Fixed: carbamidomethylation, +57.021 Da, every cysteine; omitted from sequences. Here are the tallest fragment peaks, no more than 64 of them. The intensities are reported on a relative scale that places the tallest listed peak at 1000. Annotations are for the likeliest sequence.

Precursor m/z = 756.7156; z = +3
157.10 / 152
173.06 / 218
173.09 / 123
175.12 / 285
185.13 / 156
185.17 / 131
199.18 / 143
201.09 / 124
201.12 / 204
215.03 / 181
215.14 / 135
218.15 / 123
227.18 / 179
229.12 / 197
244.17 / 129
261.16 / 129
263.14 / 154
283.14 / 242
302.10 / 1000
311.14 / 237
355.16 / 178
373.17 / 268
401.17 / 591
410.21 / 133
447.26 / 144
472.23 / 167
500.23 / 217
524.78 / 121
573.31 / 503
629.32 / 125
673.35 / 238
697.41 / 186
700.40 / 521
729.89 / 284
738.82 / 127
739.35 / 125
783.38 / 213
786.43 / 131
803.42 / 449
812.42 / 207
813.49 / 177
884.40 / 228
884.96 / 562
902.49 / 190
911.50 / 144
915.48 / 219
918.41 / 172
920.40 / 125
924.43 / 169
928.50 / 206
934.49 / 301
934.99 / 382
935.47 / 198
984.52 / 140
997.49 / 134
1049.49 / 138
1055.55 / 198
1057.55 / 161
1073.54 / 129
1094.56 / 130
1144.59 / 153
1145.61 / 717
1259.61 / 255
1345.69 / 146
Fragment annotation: 173.06 b2, 173.09 internal AE-CO, 185.13 internal LA, 201.09 internal AE, 201.12 y2-NH3, 215.14 internal LT, 218.15 y2, 229.12 internal EV, 261.16 internal FL, 263.14 internal VY, 283.14 internal YF-CO, 302.10 b3, 311.14 internal YF, 373.17 a4, 401.17 b4, 410.21 internal VYF, 447.26 y4, 500.23 b5, 524.78 y9^2, 573.31 y10^2, 673.35 y12^2, 729.89 y13^2, 803.42 y14^2, 812.42 y7, 884.96 y15^2, 911.50 y8, 934.49 y16^2, 934.99 y16^2 13C, 1145.61 y10, 1345.69 y12
Best hit: N(+0.98)GEVVYFLAEPHVDHLTQAK 98%
Molecular formula: C103H154N26O32; Calculated mass: 2267.1222 Da; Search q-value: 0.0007; Protein match: Similar to peptide-N(4)-(N-acetyl-beta-glucosaminyl)asparagine amidase (Esi_0151_0004, D8LFP8); Position in protein: 87-106; Protein's organism: Ectocarpus siliculosus; Measured neutral mass: 2267.125 Da; Order taken from the database: N1-G2, A9-E10, D14-L16, T17-Q18, A19-K20

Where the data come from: The specimen is from Ectocarpus siliculosus. Conditions of this sample: strain: Ec32; material: histones from isolated nuclei; extract: acid-extracted histones, SDS-PAGE gel band, protease digest. Proteins were digested with trypsin. The mass spectrometer used was Q Exactive HF-X, with HCD as the fragmentation method.